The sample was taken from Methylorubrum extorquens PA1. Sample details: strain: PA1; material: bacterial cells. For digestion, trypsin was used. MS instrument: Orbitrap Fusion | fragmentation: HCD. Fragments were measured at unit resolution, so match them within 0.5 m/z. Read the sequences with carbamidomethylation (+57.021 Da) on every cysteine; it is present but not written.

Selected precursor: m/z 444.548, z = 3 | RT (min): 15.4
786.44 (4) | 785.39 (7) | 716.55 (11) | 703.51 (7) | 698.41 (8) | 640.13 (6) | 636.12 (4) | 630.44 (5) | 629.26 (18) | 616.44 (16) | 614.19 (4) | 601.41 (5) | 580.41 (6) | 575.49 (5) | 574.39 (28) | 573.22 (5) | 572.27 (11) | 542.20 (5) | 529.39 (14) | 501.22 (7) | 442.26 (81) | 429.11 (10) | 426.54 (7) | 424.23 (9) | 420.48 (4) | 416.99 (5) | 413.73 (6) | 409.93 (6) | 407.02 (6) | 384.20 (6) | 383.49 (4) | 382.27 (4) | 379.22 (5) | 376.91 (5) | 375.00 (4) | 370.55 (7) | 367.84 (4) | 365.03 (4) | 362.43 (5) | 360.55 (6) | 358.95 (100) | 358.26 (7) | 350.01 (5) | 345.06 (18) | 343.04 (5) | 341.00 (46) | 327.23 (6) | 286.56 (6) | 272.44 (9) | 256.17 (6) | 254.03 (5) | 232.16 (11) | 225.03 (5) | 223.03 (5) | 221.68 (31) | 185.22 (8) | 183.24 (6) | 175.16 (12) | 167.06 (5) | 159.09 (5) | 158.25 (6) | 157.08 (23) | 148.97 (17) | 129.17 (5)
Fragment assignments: 157.08 y1-18, 175.16 y1, 221.68 y4^2+, 232.16 y2, 327.23 y3-18, 358.95 b7^2+, 424.23 y4-18, 442.26 y4, 501.22 b4, 529.39 y5, 572.27 b5, 573.22 b5 isotope, 616.44 y6, 629.26 b6, 630.44 b6 isotope
Candidate sequences:
1. DDRNAGSSSPIGR | 99%
Modifications: none; Formula: C51H86N20O22; Explained intensity: 49%; Bond coverage: 8 of 12; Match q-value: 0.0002; Protein: TFIIS helical bundle-like domain containing protein (BK022_05250, A0A1S1P393); Residues: 22-34; Neutral mass: 1330.622 Da